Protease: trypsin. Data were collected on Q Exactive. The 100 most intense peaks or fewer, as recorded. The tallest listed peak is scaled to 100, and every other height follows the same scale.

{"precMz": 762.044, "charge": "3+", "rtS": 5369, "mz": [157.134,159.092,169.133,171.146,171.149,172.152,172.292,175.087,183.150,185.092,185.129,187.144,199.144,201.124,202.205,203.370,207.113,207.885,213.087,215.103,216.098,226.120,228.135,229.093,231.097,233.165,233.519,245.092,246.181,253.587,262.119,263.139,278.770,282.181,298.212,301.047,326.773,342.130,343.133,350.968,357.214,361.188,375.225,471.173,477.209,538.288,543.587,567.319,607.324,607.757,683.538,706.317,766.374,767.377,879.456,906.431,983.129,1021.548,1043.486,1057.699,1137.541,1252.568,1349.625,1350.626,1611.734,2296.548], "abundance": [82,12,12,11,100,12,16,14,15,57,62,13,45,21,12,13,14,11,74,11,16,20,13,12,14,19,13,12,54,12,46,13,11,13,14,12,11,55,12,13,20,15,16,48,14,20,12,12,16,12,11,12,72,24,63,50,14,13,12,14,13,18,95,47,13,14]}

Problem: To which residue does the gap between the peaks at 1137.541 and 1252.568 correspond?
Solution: The spacing comes out at 115.027. That corresponds to aspartate (D), residue mass 115.027.

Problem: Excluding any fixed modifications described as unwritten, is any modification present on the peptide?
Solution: None.

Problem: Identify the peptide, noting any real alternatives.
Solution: {"VVFNFNTLPDEELNNYEVK": "firm"}

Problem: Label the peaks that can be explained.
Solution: a2 (171.15), a2 13C (172.15), b2 (199.14), y2 (246.18), PDE internal (342.13), PDE internal 13C (343.13), y3-H2O (357.21), VFN internal (361.19), y3 (375.23), PDEE internal (471.17), NFNT internal (477.21), y4 (538.29), b5 (607.32), y6 (766.37), y6 13C (767.38), y7 (879.46), y17^2 (1043.49), y9 (1137.54), y10 (1252.57), y11 (1349.63), y11 13C (1350.63)

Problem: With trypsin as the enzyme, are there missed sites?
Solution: Zero.

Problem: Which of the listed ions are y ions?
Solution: y2, y3, y4, y6, y7, y9, y10, y11 and y17.

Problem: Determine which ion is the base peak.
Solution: The signal at m/z 171.149 corresponds to a2, namely the first 2 residues (VV), charge 1+, minus CO.

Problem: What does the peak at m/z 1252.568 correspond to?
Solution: m/z 1252.568 is identified as y10, representing the last 10 residues (DEELNNYEVK), charge 1+.